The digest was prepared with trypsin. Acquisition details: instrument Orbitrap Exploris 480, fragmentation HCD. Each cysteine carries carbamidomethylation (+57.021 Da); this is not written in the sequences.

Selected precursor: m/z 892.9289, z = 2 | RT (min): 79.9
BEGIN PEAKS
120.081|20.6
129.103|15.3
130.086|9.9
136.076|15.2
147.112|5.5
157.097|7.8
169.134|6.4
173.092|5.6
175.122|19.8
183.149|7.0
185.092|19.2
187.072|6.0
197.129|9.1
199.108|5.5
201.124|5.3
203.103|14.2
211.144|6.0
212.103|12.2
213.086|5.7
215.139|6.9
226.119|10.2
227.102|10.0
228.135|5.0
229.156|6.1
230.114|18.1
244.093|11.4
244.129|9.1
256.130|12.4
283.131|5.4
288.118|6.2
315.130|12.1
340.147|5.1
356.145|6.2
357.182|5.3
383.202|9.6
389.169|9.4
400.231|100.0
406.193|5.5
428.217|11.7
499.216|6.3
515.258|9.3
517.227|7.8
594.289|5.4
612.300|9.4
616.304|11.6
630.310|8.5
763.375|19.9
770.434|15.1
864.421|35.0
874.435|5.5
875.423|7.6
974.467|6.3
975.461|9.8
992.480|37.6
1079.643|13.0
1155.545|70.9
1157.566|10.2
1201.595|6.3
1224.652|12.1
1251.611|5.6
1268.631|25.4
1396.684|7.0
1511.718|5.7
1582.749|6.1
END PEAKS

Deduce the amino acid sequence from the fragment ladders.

Precursor m/z 892.9289 at 2+ works out to 1783.843 Da neutral mass.

From a start of water plus a proton (19.018), the y ions read from the C-terminal end:
y1 175.122: +156.104 = R
y3 400.231: +225.109 = tentatively P + Q, order unknown
y4 515.258: +115.027 = D
y5 616.304: +101.046 = T
y6 763.375: +147.071 = F
y7 864.421: +101.046 = T
y8 992.480: +128.059 = Q
y9 1155.545: +163.065 = Y
y10 1268.631: +113.086 = L/I
y11 1396.684: +128.053 = Q
y12 1511.718: +115.034 = D
y13 1582.749: +71.031 = A
The last y ion falls 202.10 short of MH+, which corresponds to a mass that would fit T + T

b ladder from the N-terminus, baseline proton = 1.007:
b2 203.103: +202.096 = tentatively A + M, or T + T, order unknown
b? 389.169: +186.066 = tentatively W, or A + D, or E + G, order unknown
b? 517.227: +128.058 = Q
b? 630.310: +113.083 = L/I

What the steps support is [gap 202.096]ADQLYQTFTD[gap 225.109]R; they leave the rest open. Mass does not tell L from I, so L stands for either.

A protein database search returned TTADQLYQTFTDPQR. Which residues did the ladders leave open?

202.096: TT, 202.095 by calculation
225.109: PQ, 225.111 by calculation
Whole peptide: calculated 1783.838 Da, measured 1783.843.

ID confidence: high, 99%
Fragment matches: 120.081 = immonium F | 136.076 = immonium Y | 173.092 = int TA | 175.122 = y1 | 185.092 = b2-H2O | 187.072 = int AD | 203.103 = b2 | 212.103 = int QT-H2O | 213.086 = int DP | 226.119 = int PQ | 230.114 = int QT | 244.093 = int DQ | 256.130 = b3-H2O | 288.118 = int TAD | 315.130 = int ADQ | 383.202 = y3-NH3 | 389.169 = b4 | 400.231 = y3 | 428.217 = int ADQL | 499.216 = b5-H2O | 515.258 = y4 | 517.227 = b5 | 612.300 = b6-H2O | 616.304 = y5 | 630.310 = b6 | 763.375 = y6 | 864.421 = y7 | 974.467 = y8-H2O | 975.461 = y8-NH3 | 992.480 = y8 | 1155.545 = y9 | 1251.611 = y10-NH3 | 1268.631 = y10 | 1396.684 = y11 | 1511.718 = y12 | 1582.749 = y13